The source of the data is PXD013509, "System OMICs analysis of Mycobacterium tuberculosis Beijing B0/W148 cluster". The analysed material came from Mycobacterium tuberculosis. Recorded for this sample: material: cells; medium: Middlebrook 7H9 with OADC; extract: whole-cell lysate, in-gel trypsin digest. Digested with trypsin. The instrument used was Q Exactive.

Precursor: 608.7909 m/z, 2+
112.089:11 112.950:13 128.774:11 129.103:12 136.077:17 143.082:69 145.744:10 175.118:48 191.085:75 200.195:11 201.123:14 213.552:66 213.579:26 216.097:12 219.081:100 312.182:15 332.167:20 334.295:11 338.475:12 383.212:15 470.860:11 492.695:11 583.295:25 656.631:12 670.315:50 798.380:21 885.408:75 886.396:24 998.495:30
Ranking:
* SMLSQSAEAHR (99%)
Modifications: none | Molecular formula: C48H81N17O18S | Calculated mass: 1215.5666 Da | Share of listed intensity explained: 60% | Backbone bonds with an ion: 8 of 10 | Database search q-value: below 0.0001 | Source protein: ATP synthase gamma chain (atpG, P9WPU9) | Location: 191-201 | Precursor neutral mass: 1215.567 Da
Identified fragments: 175.118 is y1, 191.085 is a2, 201.123 is int(LS), 216.097 is int(SQ), 219.081 is b2, 312.182 is y2, 332.167 is b3, 383.212 is y3, 583.295 is y5, 670.315 is y6, 798.380 is y7, 885.408 is y8, 998.495 is y9